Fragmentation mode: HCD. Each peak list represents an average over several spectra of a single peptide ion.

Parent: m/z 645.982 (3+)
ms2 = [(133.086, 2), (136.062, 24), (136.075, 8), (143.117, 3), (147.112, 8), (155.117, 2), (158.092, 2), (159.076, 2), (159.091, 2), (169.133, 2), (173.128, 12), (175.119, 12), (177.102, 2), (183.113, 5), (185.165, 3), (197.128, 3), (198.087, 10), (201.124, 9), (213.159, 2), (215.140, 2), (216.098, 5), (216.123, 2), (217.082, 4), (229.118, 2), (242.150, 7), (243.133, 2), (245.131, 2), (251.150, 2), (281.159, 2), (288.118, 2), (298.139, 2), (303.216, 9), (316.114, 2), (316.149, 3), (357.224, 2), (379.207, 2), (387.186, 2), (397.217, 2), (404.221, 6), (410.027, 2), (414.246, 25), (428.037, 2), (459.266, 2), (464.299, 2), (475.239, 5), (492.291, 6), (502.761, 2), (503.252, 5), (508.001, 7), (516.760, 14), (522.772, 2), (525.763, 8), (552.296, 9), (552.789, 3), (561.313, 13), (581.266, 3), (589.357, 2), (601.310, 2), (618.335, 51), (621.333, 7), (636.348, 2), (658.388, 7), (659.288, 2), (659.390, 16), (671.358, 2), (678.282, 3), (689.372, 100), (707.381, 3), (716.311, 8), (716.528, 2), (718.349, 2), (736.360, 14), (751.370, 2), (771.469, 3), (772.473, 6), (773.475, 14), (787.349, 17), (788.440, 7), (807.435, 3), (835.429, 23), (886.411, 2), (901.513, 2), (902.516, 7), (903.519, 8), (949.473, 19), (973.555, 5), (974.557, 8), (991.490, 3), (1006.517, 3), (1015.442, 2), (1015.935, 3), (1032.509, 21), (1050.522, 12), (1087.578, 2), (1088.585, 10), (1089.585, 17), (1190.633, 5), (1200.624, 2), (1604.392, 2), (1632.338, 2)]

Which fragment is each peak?
158.092: y1-NH3, 173.128: internal TV-CO, 175.119: y1, 183.113: internal TV-H2O, 198.087: internal NT-H2O, 201.124: internal TV, 216.098: internal NT, 242.150: b3, 251.150: internal LH, 281.159: y5-H3PO4++, 357.224: y3-H3PO4, 414.246: y4-H3PO4, 464.299: a5, 475.239: b9++, 492.291: b5, 516.760: b10-H2O++, 525.763: b10++, 561.313: y5-H3PO4, 618.335: y6-H3PO4, 621.333: b6, 659.288: y5, 689.372: y7-H3PO4, 716.311: y6, 718.349: b7-H2O, 736.360: b7, 787.349: y7, 788.440: y8-H3PO4, 807.435: a8, 835.429: b8, 886.411: y8, 949.473: b9, 1032.509: b10-H2O, 1050.522: b10

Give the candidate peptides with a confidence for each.
* AGLLHEDVNTVAGFGLS(ph)R (confidence 99%)

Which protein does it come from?
Phosphogluconate dehydratase (edd, P0ADF6), residues 363 to 380.